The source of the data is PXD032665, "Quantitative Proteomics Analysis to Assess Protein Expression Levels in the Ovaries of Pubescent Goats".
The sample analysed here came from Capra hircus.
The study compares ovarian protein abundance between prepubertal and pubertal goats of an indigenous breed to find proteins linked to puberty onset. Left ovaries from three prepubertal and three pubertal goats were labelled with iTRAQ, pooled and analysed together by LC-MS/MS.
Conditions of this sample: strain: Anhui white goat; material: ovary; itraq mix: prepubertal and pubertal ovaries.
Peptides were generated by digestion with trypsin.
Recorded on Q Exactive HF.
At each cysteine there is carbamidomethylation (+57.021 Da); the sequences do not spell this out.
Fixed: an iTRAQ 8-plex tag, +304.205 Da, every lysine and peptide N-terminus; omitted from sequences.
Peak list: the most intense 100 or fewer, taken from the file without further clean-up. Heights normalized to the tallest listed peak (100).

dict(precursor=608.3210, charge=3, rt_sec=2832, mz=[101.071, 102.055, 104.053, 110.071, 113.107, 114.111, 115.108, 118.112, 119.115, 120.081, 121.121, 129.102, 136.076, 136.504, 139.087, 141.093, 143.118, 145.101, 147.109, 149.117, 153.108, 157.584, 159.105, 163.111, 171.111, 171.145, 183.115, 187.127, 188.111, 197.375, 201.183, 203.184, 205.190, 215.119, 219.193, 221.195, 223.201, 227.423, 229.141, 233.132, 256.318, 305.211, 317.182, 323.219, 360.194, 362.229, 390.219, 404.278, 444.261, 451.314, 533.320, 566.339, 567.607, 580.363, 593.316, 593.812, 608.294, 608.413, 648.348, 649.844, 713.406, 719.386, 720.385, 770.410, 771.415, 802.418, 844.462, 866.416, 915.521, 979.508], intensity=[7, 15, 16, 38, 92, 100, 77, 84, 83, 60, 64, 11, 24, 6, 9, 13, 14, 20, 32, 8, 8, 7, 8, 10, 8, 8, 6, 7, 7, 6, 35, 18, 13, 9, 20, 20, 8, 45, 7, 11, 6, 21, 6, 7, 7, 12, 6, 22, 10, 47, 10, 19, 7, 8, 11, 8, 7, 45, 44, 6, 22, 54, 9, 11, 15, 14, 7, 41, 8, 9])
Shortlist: {"VEDAM[Oxidation]LMFDK": "99%"}
PTMs: oxidation on M5; Molecular formula: C66[13C]14H131N17[15N]2O24S2; Theoretical neutral mass: 1821.9466 Da; Precursor error: -3.0 ppm; Intensity explained: 55%; Cleavages seen: 9 of 9; Measured neutral mass: 1821.941 Da
Ion assignments: imm(E) = 102.055, imm(M) = 104.053, tag reporter = 113.107, tag reporter = 114.111, tag reporter = 115.108, tag reporter = 118.112, tag reporter = 119.115, tag reporter = 121.121, cleaved tag = 305.211, b1 = 404.278, y1 = 451.314, b2 = 533.320, y2 = 566.339, b3 = 648.348, y3 = 713.406, b4 = 719.386, b4 iso1 = 720.385, b5-CH4SO = 802.418, y4 = 844.462, b5 = 866.416, b6 = 979.508